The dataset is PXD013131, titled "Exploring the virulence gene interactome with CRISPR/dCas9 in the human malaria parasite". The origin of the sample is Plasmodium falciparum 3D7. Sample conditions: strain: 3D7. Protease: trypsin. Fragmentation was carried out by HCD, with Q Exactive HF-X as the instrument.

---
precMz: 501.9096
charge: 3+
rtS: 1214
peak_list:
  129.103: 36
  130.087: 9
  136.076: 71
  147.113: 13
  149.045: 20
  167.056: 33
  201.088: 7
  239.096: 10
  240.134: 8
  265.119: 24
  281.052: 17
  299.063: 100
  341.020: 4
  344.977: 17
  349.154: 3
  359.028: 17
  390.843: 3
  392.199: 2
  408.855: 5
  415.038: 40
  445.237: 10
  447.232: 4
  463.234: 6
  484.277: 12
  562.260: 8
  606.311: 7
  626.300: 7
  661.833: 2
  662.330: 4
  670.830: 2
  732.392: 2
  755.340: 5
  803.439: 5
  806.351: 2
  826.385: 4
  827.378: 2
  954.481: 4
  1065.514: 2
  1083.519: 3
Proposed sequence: YEKEKAEYANMK, probability 99%
Monoisotopic mass: 1502.7075 Da | Mass error: -0.4 ppm | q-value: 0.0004 | Order taken from the database: N10-M11
Interpreted peaks: 147.113: y1, 392.199: y3, 463.234: y4, 626.300: y5, 755.340: y6, 826.385: y7, 954.481: y8, 1083.519: y9, 606.311: y10++, 670.830: y11++, 129.103: y1-H2O, 130.087: y1-NH3, 1065.514: y9-H2O, 661.833: y11-H2O++, 265.119: a2, 349.154: int. YAN, 136.076: immonium Y